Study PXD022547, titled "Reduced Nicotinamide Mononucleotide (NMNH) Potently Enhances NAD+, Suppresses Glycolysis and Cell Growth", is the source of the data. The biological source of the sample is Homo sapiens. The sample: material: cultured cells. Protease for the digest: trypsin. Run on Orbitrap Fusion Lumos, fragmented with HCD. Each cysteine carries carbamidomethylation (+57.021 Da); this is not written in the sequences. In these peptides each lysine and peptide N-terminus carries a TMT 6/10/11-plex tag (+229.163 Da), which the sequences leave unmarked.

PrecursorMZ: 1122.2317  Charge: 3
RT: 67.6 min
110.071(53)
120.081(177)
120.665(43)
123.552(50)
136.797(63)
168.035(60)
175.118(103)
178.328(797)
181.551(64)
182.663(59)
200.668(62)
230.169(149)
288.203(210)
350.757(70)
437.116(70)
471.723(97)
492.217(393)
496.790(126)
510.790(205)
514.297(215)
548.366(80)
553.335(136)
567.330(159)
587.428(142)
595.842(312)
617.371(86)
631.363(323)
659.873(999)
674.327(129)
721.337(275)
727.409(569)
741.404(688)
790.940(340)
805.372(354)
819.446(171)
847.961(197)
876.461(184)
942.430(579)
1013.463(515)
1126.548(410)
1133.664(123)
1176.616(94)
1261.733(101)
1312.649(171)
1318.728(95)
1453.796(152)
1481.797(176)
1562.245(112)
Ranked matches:
* KICCIGAGYVGGPTCSVIAHMCPEIR, confident
Chemical formula: C138[13C]8H240N38[15N]2O40S5
Theoretical neutral mass: 3363.6788 Da
Error: -1.6 ppm
Backbone bonds with an ion: 20 of 25
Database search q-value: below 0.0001
Taxon: Homo sapiens
Fragment annotation:
ion	m/z
y1	175.12
y2	288.20
y4	514.30
y5	674.33
y6	805.37
y7	942.43
y7 2+	471.72
y8	1013.46
y9	1126.55
y11	1312.65
b1	587.43
b2 2+	350.76
b4 2+	510.79
b5	1133.66
b5 2+	567.33
b6 2+	595.84
b7	1261.73
b7 2+	631.36
b8	1318.73
b8 2+	659.87
b9	1481.80
b9 2+	741.40
b10 2+	790.94
b11 2+	819.45
b12 2+	847.96
b18 2+	1176.62
a9	1453.80
imm(H)	110.07
tag ion	230.17